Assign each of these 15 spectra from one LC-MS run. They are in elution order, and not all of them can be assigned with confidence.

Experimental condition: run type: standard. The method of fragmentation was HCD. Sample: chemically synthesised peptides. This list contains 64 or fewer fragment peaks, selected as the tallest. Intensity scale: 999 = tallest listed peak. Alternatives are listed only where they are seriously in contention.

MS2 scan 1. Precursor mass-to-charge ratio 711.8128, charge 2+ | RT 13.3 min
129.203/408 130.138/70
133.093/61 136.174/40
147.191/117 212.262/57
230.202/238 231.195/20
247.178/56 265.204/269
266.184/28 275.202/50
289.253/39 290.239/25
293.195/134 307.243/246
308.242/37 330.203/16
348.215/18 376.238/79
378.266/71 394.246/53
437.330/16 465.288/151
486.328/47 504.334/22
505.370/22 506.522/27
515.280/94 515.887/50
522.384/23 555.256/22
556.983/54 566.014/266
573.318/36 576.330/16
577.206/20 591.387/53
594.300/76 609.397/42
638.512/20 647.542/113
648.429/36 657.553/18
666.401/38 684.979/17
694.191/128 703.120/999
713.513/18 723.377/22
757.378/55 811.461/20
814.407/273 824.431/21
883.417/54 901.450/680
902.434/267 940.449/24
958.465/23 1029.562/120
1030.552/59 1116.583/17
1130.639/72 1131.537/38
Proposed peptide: EYTKSGYESAC[Carbamidomethyl]K (confidence 0.60)
Ion assignments: none made

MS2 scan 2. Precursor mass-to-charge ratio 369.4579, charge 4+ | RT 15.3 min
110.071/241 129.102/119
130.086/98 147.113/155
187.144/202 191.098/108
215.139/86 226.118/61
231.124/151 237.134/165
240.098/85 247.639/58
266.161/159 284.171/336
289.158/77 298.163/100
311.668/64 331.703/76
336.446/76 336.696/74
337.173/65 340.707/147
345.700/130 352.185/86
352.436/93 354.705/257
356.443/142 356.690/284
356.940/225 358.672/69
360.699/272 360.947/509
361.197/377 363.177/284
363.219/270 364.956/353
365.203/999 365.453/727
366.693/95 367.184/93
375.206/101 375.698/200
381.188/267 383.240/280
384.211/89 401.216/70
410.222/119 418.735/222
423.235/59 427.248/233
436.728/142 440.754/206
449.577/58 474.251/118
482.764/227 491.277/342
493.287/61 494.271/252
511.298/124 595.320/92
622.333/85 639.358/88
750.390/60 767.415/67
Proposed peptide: DKHLTLQQQVHK (confidence 0.99)
Explained intensity: 67%
Ion assignments: prec-NH3++++ = 365.203, prec-NH3++++ M+1 = 365.453, prec-H2O++++ = 364.956, y8++ = 491.277, y2 = 284.171, b3-H2O = 363.177, y3 = 383.240, b3 = 381.188, b6++ = 354.705, b4 = 494.271, immonium H = 110.071, b8++ = 482.764, b7++ = 418.735, y7++ = 440.754, int(LT-CO) = 187.144, y6-NH3++ = 375.698, int(VH) = 237.134, y2-H2O = 266.161, y1 = 147.113, b6-H2O++ = 345.700, y4 = 511.298, y1-H2O = 129.102, b7-NH3++ = 410.222, b8-NH3++ = 474.251, b3++ = 191.098, b5++ = 298.163, y1-NH3 = 130.086, b5 = 595.320, y6++ = 384.211, y5 = 639.358, int(LT) = 215.139, y5-NH3 = 622.333, b5-H2O++ = 289.158, y6 = 767.415, y5-NH3++ = 311.668, b2-H2O = 226.118, y4-H2O = 493.287, y6-NH3 = 750.390, b4++ = 247.639

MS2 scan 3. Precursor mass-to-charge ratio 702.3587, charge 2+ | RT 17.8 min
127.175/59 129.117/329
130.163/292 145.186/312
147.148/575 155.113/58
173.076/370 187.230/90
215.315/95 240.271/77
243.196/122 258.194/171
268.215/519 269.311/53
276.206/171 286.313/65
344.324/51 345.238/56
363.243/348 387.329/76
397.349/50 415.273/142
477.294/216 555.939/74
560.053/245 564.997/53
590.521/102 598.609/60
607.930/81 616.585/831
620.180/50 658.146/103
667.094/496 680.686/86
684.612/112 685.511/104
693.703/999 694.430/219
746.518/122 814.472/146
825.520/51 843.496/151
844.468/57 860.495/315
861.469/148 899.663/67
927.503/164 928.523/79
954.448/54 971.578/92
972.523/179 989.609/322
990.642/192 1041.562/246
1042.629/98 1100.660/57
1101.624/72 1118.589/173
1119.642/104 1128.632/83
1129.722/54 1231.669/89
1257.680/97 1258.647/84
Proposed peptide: ATLEENRLNSEK (confidence 0.60)
Ion assignments: b8 = 927.503

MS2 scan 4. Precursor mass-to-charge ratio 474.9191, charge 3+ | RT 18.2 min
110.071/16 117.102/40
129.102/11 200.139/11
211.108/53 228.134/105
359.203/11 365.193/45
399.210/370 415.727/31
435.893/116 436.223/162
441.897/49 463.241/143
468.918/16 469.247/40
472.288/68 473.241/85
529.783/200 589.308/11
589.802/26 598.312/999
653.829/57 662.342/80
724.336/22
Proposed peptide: VQHIDRSDLSPR (confidence 0.99)
Explained intensity: 82%
Ion assignments: y10++ = 598.312, y10+++ = 399.210, y9++ = 529.783, b2 = 228.134, y8++ = 473.241, y11++ = 662.342, y4 = 472.288, y11-NH3++ = 653.829, b2-NH3 = 211.108, y11+++ = 441.897, b3 = 365.193, prec-NH3+++ = 469.247, y7++ = 415.727, y10-NH3++ = 589.802, prec-H2O+++ = 468.918, immonium H = 110.071, y3 = 359.203, a2 = 200.139, y10-H2O++ = 589.308

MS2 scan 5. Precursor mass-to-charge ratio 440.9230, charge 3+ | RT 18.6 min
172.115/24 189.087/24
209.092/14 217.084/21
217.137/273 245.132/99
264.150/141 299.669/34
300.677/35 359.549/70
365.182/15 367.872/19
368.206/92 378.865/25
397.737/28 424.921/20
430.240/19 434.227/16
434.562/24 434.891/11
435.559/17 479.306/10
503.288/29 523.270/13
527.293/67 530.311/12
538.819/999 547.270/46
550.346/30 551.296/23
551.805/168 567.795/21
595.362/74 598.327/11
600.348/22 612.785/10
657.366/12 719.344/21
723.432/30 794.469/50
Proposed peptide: MLPRPKAPASPR (confidence 0.90)
Explained intensity: 73%
Ion assignments: y10++ = 538.819, a2 = 217.137, y5++ = 264.150, b2 = 245.132, y11++ = 595.362, y10+++ = 359.549, y5 = 527.293, b7 = 794.469, y6++ = 299.669, int(PRPKA) = 550.346, b6 = 723.432, b7++ = 397.737, y4 = 430.240, y10-NH3++ = 530.311, y6 = 598.327, int(PRPK) = 479.306

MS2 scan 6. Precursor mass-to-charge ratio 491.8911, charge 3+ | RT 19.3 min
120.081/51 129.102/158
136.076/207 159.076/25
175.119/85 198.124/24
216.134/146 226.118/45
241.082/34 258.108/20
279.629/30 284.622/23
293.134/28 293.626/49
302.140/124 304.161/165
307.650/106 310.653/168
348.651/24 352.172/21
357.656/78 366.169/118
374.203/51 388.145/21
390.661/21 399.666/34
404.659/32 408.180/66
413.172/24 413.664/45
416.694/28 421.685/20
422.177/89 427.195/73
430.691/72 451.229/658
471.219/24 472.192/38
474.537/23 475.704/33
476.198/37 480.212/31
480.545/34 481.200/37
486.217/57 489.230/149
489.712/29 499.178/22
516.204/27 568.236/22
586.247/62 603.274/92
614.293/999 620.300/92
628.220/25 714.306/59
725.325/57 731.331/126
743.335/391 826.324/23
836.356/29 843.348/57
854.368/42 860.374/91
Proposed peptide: SKSADNQEYFER (confidence 0.98)
Explained intensity: 78%
Ion assignments: y4 = 614.293, y3 = 451.229, y5 = 743.335, immonium Y = 136.076, y2 = 304.161, b5 = 489.230, b2 = 216.134, b7 = 731.331, b6++ = 302.140, b7++ = 366.169, y4++ = 307.650, b6 = 603.274, b8 = 860.374, b8-NH3++ = 422.177, y1 = 175.119, b7-NH3++ = 357.656, y6-H2O++ = 427.195, b8++ = 430.691, b7-NH3 = 714.306, prec-NH3+++ = 486.217, b8-NH3 = 843.348, y5-H2O = 725.325, b4 = 374.203, immonium F = 120.081, b6-NH3++ = 293.626, y3++ = 226.118, y6-NH3 = 854.368, b6-H2O++ = 293.134, int(SA) = 159.076, b2-H2O = 198.124, b5-H2O = 471.219, int(QEYF) = 568.236, int(SADN) = 388.145, int(QE) = 258.108, b8-H2O++ = 421.685

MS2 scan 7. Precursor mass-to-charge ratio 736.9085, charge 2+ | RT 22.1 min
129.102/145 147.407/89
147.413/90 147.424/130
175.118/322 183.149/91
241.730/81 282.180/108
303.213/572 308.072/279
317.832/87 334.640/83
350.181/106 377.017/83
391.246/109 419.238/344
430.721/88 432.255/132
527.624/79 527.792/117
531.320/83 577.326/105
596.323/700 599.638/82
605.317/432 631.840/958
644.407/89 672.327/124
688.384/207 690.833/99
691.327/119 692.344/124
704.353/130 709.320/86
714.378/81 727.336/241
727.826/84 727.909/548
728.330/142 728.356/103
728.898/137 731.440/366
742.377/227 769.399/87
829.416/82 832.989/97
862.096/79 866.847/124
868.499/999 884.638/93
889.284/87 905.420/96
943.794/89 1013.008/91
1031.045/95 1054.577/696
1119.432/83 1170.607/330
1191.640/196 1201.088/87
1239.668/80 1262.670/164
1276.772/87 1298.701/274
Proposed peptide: PIAHWHSLVEKR (confidence 0.99)
Explained intensity: 67%
Ion assignments: y7 = 868.499, y10++ = 631.840, y9++ = 596.323, y8 = 1054.577, y2 = 303.213, prec-H2O++ = 727.909, b5 = 605.317, y6 = 731.440, b4 = 419.238, b10 = 1170.607, y1 = 175.118, b11 = 1298.701, b6 = 742.377, y11++ = 688.384, y9 = 1191.640, y10 = 1262.670, y3 = 432.255, y8++ = 527.792, a4 = 391.246, b3 = 282.180, a5 = 577.326, a2 = 183.149, y5 = 644.407, y4 = 531.320, b7 = 829.416, a6 = 714.378

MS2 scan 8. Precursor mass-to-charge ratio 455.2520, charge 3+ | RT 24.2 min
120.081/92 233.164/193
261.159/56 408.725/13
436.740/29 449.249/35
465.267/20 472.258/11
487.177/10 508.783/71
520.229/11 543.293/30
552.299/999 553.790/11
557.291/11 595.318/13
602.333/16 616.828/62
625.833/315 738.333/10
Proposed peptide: LFSSIQGRNVSR (confidence 0.99)
Explained intensity: 95%
Ion assignments: y10++ = 552.299, y11++ = 625.833, a2 = 233.164, immonium F = 120.081, y9++ = 508.783, y11-H2O++ = 616.828, b2 = 261.159, prec-H2O+++ = 449.249, b10-NH3++ = 543.293, y8++ = 465.267, y7++ = 408.725, b11++ = 595.318

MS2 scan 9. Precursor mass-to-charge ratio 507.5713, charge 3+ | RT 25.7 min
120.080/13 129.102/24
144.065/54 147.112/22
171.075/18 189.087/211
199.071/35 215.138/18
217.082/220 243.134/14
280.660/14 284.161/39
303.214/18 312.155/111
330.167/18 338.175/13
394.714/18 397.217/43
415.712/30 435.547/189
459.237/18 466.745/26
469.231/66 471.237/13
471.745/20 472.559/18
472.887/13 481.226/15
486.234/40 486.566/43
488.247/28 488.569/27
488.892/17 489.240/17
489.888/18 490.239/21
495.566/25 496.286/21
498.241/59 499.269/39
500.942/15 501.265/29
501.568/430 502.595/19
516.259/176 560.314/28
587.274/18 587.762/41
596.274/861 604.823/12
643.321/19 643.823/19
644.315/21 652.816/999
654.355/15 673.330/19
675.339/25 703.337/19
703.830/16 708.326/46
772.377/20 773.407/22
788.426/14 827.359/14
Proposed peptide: DTLC[Carbamidomethyl]NELDQERK (confidence 0.99)
Explained intensity: 79%
Ion assignments: y10++ = 652.816, y9++ = 596.274, prec-H2O+++ = 501.568, b2 = 217.082, a2 = 189.087, y10+++ = 435.547, y8++ = 516.259, b3-H2O = 312.155, y11+++ = 469.231, y9-NH3++ = 587.762, b2-H2O = 199.071, y4 = 560.314, y5 = 675.339, y1-H2O = 129.102, y1 = 147.112, y11++ = 703.337, y2 = 303.214, int(TL) = 215.138, y6++ = 394.714, y7++ = 459.237, b3 = 330.167, y9-H2O++ = 587.274, int(EL) = 243.134, y6 = 788.426, y4++ = 280.660, y5++ = 338.175

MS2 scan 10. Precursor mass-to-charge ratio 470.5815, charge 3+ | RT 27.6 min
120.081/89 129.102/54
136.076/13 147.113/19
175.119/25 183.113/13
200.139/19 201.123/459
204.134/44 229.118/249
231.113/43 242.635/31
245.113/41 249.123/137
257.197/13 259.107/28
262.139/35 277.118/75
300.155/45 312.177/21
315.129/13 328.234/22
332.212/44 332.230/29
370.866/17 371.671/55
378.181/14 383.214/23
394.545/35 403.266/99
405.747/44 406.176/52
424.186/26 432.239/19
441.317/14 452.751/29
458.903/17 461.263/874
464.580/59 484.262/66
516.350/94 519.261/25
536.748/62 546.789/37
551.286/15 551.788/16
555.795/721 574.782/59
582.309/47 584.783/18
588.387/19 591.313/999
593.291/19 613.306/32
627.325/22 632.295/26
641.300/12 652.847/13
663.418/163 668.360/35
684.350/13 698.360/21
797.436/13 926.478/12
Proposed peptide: DLAPRMLETAHR (confidence 0.99)
Explained intensity: 54%
Ion assignments: y10++ = 591.313, y9++ = 555.795, a2 = 201.123, b2 = 229.118, y4 = 484.262, prec-H2O+++ = 464.580, y10-H2O++ = 582.309, b3 = 300.155, y9-H2O++ = 546.789, y10+++ = 394.545, y5 = 613.306, y4++ = 242.635, y1 = 175.119, y3 = 383.214, int(PRMLE) = 627.325, y2 = 312.177, y11+++ = 432.239, y9+++ = 370.866, b6 = 684.350, b7 = 797.436, b8 = 926.478

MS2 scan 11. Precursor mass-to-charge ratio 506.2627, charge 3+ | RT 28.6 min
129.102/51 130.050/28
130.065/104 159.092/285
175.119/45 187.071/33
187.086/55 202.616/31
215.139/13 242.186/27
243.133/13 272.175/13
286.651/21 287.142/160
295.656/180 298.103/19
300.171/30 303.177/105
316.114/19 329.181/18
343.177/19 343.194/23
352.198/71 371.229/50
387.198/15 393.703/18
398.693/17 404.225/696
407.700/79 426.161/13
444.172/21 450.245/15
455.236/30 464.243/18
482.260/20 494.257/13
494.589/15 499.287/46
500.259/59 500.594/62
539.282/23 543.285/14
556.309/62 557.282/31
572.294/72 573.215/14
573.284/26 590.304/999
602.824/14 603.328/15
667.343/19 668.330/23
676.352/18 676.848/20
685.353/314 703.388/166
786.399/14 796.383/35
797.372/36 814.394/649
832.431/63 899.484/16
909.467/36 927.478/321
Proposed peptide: KLEQGEELWTQR (confidence 0.99)
Explained intensity: 92%
Ion assignments: y4 = 590.304, y3 = 404.225, b7 = 814.394, b8 = 927.478, b6 = 685.353, immonium W = 159.092, y4++ = 295.656, y5 = 703.388, y4-NH3++ = 287.142, y2 = 303.177, b7++ = 407.700, y4-H2O = 572.294, y5++ = 352.198, y6 = 832.431, b5 = 556.309, prec-H2O+++ M+1 = 500.594, prec-H2O+++ = 500.259, b3 = 371.229, b4 = 499.287, y1 = 175.119, b7-NH3 = 797.372, b8-H2O = 909.467, b7-H2O = 796.383, int(GE) = 187.071, y3++ = 202.616, b9++ = 557.282, int(LW) = 300.171, b8-H2O++ = 455.236, b2 = 242.186, b6-NH3 = 668.330, b5-NH3 = 539.282, y5-H2O++ = 343.194, y4-H2O++ = 286.651, int(EQGE) = 444.172, b4-NH3 = 482.260, int(GEE) = 316.114, b6++ = 343.177, int(GEE-H2O) = 298.103, b6-H2O = 667.343, b8++ = 464.243, b7-H2O++ = 398.693, a8 = 899.484, y3-NH3 = 387.198, a7 = 786.399, int(LW-CO) = 272.175, int(LE-CO) = 215.139, int(LE) = 243.133

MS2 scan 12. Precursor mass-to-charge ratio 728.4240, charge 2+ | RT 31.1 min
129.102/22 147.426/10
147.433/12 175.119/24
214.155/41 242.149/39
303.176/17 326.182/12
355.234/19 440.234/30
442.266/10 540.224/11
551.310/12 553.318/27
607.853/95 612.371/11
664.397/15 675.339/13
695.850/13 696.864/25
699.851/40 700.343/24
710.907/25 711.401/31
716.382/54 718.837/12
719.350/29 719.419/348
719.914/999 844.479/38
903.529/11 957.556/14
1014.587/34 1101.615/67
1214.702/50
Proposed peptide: QILSGLKYLHQR (confidence 0.99)
Explained intensity: 88%
Ion assignments: prec-NH3++ = 719.914, prec-H2O++ = 719.419, y10++ = 607.853, y9 = 1101.615, y5 = 716.382, y10 = 1214.702, a2 = 214.155, b2 = 242.149, y6 = 844.479, y8 = 1014.587, y3 = 440.234, y4 = 553.318, y1 = 175.119, b3 = 355.234, y2 = 303.176, y11++ = 664.397, y7 = 957.556, y9++ = 551.310, b6 = 612.371, b8 = 903.529, b4 = 442.266

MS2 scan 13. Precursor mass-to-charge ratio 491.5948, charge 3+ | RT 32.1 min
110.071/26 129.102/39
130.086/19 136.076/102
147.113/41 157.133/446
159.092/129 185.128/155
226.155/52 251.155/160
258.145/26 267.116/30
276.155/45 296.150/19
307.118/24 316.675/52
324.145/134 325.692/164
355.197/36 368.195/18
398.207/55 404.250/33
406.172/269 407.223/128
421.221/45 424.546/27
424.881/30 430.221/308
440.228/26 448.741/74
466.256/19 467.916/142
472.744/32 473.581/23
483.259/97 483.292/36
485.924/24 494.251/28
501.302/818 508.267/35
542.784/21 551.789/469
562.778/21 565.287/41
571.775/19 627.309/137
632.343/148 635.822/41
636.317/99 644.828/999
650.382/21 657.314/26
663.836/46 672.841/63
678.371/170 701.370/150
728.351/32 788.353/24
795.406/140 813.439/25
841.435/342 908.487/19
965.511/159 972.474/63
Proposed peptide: ALWHGIYMPKEK (confidence 0.99)
Explained intensity: 84%
Ion assignments: y10++ = 644.828, y4 = 501.302, y9++ = 551.789, a2 = 157.133, b7 = 841.435, y10+++ = 430.221, b6 = 678.371, y4++ = 251.155, y8 = 965.511, b2 = 185.128, y11++ = 701.370, y5 = 632.343, y11+++ = 467.916, y6 = 795.406, int(WH) = 324.145, immonium W = 159.092, immonium Y = 136.076, y10-NH3++ = 636.317, y8++ = 483.259, b8 = 972.474, y6++ = 398.207, int(PK) = 226.155, y5++ = 316.675, b11++ = 663.836, b7++ = 421.221, y2 = 276.155, y10-H2O++ = 635.822, y1 = 147.113, b5 = 565.287, y1-H2O = 129.102, int(PKE) = 355.197, y4-H2O = 483.292, b4 = 508.267, y3 = 404.250, int(LWHG) = 494.251, immonium H = 110.071, y2-H2O = 258.145, a7 = 813.439, prec-NH3+++ = 485.924, y9-H2O++ = 542.784, y1-NH3 = 130.086, int(WH-CO) = 296.150, y7 = 908.487, y9+++ = 368.195

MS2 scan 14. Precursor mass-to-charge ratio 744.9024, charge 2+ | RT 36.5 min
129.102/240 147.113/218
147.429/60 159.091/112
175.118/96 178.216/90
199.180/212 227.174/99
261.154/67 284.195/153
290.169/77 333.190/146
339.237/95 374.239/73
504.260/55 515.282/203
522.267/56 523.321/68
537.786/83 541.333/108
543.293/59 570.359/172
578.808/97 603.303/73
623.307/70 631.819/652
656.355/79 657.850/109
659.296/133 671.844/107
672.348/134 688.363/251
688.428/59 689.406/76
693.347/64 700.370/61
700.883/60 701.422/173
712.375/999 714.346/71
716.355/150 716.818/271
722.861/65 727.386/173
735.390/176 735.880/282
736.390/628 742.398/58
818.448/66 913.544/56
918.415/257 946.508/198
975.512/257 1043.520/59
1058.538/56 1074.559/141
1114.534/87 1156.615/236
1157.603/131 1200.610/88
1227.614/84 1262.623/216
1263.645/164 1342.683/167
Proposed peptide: LLGMQQESRLWK (confidence 0.99)
Explained intensity: 46%
Ion assignments: y10++ = 631.819, prec-NH3++ = 736.390, y11++ = 688.363, y1-H2O = 129.102, b10 = 1156.615, y1 = 147.113, y10 = 1262.623, a2 = 199.180, y7 = 946.508, b11 = 1342.683, b3 = 284.195, y2 = 333.190, y8 = 1074.559, b11++ M+1 = 672.348, immonium W = 159.091, b11++ = 671.844, b2 = 227.174, b10++ = 578.808, y8++ = 537.786, y5 = 689.406, y9++ = 603.303, y10-NH3++ = 623.307, y6 = 818.448, b9 = 1043.520, b5 = 543.293, b9++ = 522.267

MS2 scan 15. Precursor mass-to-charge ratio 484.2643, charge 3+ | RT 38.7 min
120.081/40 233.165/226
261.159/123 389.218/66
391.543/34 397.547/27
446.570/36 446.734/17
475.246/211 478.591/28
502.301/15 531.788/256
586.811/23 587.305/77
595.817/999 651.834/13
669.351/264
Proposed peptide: LFQLGFEREGVR (confidence 0.90)
Explained intensity: 98%
Ion assignments: y10++ = 595.817, y11++ = 669.351, y9++ = 531.788, a2 = 233.165, y8++ = 475.246, b2 = 261.159, y10-NH3++ = 587.305, b3 = 389.218, immonium F = 120.081, y11+++ = 446.570, prec-NH3+++ = 478.591, y10+++ = 397.547, y10-H2O++ = 586.811, y7++ = 446.734, b4 = 502.301